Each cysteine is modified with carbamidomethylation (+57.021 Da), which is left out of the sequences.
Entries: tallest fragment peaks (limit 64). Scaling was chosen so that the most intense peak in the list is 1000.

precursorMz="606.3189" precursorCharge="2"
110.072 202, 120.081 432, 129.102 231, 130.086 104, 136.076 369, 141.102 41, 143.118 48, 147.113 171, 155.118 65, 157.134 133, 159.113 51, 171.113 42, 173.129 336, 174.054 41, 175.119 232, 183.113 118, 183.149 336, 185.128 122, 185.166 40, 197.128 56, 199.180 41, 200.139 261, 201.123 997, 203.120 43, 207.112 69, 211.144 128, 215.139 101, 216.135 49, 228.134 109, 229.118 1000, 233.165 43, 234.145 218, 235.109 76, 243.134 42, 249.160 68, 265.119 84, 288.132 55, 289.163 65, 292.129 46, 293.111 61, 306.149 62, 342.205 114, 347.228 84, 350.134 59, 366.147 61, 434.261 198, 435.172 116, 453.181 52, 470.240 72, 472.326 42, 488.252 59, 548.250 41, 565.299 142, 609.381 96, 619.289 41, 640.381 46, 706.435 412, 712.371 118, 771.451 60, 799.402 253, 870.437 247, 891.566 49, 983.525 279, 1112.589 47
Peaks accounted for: {"y1+": 147.11, "y2+": 234.15, "y3+": 347.23, "y4+": 434.26, "y5+": 565.30, "y6+": 712.37, "y7+": 799.40, "y8+": 870.44, "y9+": 983.53, "b2+": 229.12, "b3+": 342.21, "y1-H2O+": 129.10, "y1-NH3+": 130.09, "y2-H2O+": 216.14, "a2+": 201.12, "int(LA-CO)": 157.13, "int(LA)": 185.13, "int(SF-CO)": 207.11, "int(EL-CO)": 215.14, "int(SF)": 235.11, "int(EL)": 243.13, "int(SFM)": 366.15, "int(SFMS)": 453.18, "Imm-F": 120.08}
Proposed peptide: VELASFMSISK [0.99]
PTMs: none | Molecular formula: C54H90N12O17S | Calculated monoisotopic mass: 1210.6268 Da | Error: -2.9 ppm | Share of listed intensity explained: 56% | Precursor neutral mass: 1210.623 Da

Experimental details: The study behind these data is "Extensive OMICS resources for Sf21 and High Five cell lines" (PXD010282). The study's record names Spodoptera frugiperda and Trichoplusia ni. Sample details: strain: Sf21; material: cells; extract: tryptic peptides, high pH reversed-phase prefractionated; method: MaxQuant Andromeda peak list, HCD FTMS. Digestion protease: trypsin. Peaks come from MaxQuant's processed lists, in which most multiply charged fragments are given as 1+.